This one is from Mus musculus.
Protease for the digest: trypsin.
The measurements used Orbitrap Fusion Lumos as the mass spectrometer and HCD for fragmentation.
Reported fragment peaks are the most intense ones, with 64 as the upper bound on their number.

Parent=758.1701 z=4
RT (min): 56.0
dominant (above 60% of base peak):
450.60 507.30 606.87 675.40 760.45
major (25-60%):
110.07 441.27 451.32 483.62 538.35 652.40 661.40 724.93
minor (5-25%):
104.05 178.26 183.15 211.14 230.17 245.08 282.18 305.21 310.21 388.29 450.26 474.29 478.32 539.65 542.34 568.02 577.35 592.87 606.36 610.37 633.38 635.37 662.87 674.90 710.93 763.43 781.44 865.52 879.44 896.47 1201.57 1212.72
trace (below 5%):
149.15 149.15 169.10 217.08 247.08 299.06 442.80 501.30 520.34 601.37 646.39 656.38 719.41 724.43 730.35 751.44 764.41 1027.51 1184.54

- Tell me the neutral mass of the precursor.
  Subtract 1.00728 from the m/z and multiply the result by 4: 3028.651 Da.

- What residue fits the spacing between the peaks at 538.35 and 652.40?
  Measured gap 114.05 versus residue mass 114.04: a match to asparagine (N).

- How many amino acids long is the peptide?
  The peptide has 19 residues.

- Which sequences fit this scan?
  [+304.2071]-K[+304.2071]FAQEHVAPLVSSMDENSK[+304.2071]
Estimated probability: 0.99

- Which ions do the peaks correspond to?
  b(6)^2 675.40 | b(5)^2 606.87 | b(6)^3 450.60 | b(8)^2 760.45 | b(8)^3 507.30 | b(7)^2 724.93 | y(2) 538.35 | y(1) 451.32 | y(3) 652.40 | imm H 110.07 | b(7)^3 483.62 | internal PL 211.14 | y(5) 896.47 | b(4)^2 542.34 | internal PL-28 183.15 | b(10)^3 577.35 | y(4) 781.44 | intact tag 305.21 | b(9)^3 539.65 | y(5)-17 879.44 | y(3)-17 635.37 | b(10)^2 865.52 | b(3)^2 478.32 | b(5) 1212.72 | y(4)-18 763.43 | internal PLV 310.21 | y(8) 1201.57 | internal DE 245.08 | internal APL 282.18 | imm M 104.05 | b(11)^3 610.37 | y(4)-17 764.41 | internal MD 247.08 | y(6) 1027.51 | internal AP 169.10 | b(2)^2 442.80 | y(8)-17 1184.54 | internal DE-28 217.08 | y(2)-18 520.34 | b(8)-18^2 751.44